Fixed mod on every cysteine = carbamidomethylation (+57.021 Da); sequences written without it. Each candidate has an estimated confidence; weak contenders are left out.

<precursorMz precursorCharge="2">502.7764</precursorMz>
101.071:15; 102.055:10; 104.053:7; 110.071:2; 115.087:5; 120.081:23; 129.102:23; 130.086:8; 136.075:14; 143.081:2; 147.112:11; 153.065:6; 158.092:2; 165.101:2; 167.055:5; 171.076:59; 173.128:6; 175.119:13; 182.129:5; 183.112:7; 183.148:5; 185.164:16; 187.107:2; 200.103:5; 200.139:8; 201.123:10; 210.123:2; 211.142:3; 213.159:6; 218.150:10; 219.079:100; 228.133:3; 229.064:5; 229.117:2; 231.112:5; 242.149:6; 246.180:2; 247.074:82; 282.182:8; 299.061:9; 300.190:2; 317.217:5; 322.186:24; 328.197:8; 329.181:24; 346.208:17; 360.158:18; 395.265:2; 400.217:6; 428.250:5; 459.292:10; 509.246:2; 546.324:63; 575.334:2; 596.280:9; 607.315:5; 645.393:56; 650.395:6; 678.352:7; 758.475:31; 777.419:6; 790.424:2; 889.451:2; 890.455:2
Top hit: DMLVSIQAK (prob. 99%)
Mods: none | Elemental formula: C43H77N11O14S | Theoretical neutral mass: 1003.5372 Da | Protein: E3 ubiquitin-protein ligase TRIM69 (TRIM69, Q86WT6) | Protein positions: 252-260 | Organism: Homo sapiens | Observed mass: 1003.538 Da | Order not fixed by the main ion series: D1-M2
Annotation: 101.071 imm Q, 104.053 imm M, 129.102 y1-H2O, 130.086 y1-NH3, 147.112 y1, 185.164 int LV-CO, 187.107 int VS, 200.103 int QA, 200.139 y2-H2O, 201.123 y2-NH3, 213.159 int LV, 218.150 y2, 219.079 a2, 229.064 b2-H2O, 242.149 int IQ, 247.074 b2, 282.182 int LVS-H2O, 300.190 int LVS, 328.197 y3-H2O, 329.181 y3-NH3, 346.208 y3, 360.158 b3, 400.217 int SIQA, 428.250 int VSIQ, 459.292 y4, 546.324 y5, 645.393 y6, 758.475 y7

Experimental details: The sample was sourced from Homo sapiens. Experimental condition: material: ejaculated spermatozoa. The protease here was trypsin. Fragmentation by HCD.